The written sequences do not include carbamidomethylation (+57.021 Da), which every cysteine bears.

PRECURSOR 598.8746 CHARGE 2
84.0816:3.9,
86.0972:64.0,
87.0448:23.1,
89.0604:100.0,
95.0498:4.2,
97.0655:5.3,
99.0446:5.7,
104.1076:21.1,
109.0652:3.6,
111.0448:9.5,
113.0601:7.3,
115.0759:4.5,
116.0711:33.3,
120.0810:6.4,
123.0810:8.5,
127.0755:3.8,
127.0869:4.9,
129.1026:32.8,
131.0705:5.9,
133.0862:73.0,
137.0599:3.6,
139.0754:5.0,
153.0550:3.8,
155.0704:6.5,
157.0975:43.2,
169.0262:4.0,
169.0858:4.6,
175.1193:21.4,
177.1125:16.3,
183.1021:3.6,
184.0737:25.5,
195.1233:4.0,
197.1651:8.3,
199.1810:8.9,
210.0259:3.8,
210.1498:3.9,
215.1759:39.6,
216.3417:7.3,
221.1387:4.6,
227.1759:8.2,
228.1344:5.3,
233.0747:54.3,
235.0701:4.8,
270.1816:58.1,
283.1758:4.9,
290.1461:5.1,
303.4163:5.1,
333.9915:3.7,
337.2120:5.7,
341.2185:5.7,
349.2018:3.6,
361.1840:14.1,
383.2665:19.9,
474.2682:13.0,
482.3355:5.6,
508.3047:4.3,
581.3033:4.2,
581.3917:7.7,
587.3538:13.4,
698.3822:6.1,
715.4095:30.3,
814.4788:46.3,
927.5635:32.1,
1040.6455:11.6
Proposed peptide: (carb)-IIIVQLLADR
Certainty: 0.90
Also possible: -
Mods: carbamylation on the N-terminus; Mass error: +4.8 ppm; Share of listed intensity explained: 44%; Backbone bonds with an ion: 9 of 9; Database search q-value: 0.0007; Protein: Valine--tRNA ligase (valS, A0A0S4KZ73); Location: 335-344; Precursor neutral mass: 1195.735 Da
Identified fragments: 86.0972 -> Imm-L/I; 129.1026 -> a1; 157.0975 -> b1; 175.1193 -> y1; 199.1810 -> II-28 internal; 227.1759 -> II internal; 228.1344 -> VQ internal; 270.1816 -> b2; 290.1461 -> y2; 341.2185 -> IVQ internal; 349.2018 -> y6-18^2; 361.1840 -> y3; 383.2665 -> b3; 474.2682 -> y4; 482.3355 -> b4; 587.3538 -> y5; 698.3822 -> y6-17; 715.4095 -> y6; 814.4788 -> y7; 927.5635 -> y8; 1040.6455 -> y9

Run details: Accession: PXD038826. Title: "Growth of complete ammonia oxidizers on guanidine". The analysed material came from Candidatus Nitrospira inopinata. The protease here was trypsin. Acquisition: HCD on Q Exactive HF.